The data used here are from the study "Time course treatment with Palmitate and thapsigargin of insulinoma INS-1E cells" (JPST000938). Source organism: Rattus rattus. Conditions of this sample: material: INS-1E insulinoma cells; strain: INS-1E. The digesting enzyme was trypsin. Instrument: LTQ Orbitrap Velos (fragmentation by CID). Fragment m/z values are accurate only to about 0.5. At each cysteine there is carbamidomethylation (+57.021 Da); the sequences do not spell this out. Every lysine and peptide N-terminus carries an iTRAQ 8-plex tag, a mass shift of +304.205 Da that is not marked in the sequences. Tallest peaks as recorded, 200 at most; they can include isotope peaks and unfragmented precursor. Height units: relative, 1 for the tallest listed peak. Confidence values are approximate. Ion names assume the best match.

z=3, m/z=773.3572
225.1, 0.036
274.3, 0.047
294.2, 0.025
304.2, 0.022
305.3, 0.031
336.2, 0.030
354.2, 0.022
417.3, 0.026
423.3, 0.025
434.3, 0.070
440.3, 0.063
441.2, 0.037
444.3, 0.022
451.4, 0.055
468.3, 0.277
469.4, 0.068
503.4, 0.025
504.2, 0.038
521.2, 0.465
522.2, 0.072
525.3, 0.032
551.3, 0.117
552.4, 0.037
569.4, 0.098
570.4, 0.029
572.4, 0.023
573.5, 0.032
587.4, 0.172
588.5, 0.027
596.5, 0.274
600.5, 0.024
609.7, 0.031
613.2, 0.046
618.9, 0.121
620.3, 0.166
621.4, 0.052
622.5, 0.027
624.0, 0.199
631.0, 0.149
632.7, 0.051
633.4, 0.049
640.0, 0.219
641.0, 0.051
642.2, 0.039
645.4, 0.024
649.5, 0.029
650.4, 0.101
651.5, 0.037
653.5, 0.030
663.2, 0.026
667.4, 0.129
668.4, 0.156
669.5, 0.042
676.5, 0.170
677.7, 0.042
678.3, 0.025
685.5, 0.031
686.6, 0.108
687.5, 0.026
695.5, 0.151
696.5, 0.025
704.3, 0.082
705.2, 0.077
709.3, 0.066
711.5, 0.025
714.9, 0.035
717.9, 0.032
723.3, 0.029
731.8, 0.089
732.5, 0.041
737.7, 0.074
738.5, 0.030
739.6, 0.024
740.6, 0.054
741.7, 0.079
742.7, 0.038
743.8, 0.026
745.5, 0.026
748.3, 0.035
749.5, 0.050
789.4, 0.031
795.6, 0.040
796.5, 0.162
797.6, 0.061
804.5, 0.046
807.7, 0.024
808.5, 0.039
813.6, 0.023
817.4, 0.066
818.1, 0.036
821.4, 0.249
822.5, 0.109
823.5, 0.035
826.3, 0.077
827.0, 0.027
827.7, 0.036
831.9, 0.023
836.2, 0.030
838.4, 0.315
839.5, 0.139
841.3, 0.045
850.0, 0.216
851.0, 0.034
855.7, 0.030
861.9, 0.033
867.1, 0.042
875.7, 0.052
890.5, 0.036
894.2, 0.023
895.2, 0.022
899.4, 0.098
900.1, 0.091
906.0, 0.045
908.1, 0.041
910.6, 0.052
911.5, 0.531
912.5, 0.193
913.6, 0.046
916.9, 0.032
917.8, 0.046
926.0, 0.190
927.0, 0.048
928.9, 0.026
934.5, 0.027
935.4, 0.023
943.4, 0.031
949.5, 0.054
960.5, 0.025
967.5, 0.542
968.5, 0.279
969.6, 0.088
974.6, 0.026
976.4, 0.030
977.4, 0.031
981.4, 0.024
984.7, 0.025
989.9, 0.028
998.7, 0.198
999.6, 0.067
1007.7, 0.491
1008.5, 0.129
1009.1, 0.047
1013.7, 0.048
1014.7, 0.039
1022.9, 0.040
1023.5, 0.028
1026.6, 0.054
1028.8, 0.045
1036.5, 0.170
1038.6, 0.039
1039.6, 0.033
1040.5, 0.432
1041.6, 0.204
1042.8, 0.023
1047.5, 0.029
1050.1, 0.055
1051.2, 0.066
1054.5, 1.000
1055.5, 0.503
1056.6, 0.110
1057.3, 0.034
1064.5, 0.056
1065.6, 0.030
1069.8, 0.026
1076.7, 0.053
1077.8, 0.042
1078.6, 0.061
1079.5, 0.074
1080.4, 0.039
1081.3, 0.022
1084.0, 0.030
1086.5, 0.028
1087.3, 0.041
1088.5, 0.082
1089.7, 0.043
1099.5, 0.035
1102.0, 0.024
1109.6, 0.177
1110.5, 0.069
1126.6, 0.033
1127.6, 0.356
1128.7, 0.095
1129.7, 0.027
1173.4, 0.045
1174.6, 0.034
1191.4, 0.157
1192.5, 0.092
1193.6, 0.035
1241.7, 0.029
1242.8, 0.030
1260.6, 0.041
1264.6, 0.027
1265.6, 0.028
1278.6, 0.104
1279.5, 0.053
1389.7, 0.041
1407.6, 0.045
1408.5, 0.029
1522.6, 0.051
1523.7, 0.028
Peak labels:
mz,ion
274.3,y2
434.3,y3
521.2,y4
620.3,y5
838.4,y6
967.5,y7
1054.5,y8
1191.4,y9
596.5,y9 2+
1278.6,y10
640.0,y10 2+
1407.6,y11
704.3,y11 2+
1522.6,y12
926.0,y15 2+
468.3,b1
569.4,b2
668.4,b3
796.5,b4
911.5,b5
1040.5,b6
1127.6,b7
1264.6,b8
676.5,b9 2+
850.0,b11 2+
899.4,b12 2+
821.4,y6-NH3
1036.5,y8-H2O
587.4,y9-H2O 2+
631.0,y10-H2O 2+
695.5,y11-H2O 2+
650.4,b3-H2O
1109.6,b7-H2O
624.0,b8-H2O 2+
667.4,b9-H2O 2+
731.8,b10-H2O 2+
440.3,a1
551.3,b2-H2O or y13 3+
469.4,b1 isotope
522.2,y4 isotope
570.4,b2 isotope
621.4,y5 isotope
651.5,b3-H2O isotope
669.5,b3 isotope
797.6,b4 isotope
822.5,y6-NH3 isotope
839.5,y6 isotope
912.5,b5 isotope
968.5,y7 isotope
1041.6,b6 isotope
1055.5,y8 isotope
1128.7,b7 isotope
1192.5,y9 isotope
1279.5,y10 isotope
1408.5,y11 isotope
1523.7,y12 isotope
Suggested sequence: YTVQDESHSEW[Dioxidation]VSCVR - 0.90
Calculated monoisotopic mass: 2317.0588 Da; Share of listed intensity explained: 61%; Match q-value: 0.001; Residues whose order the peaks leave open: V15-R16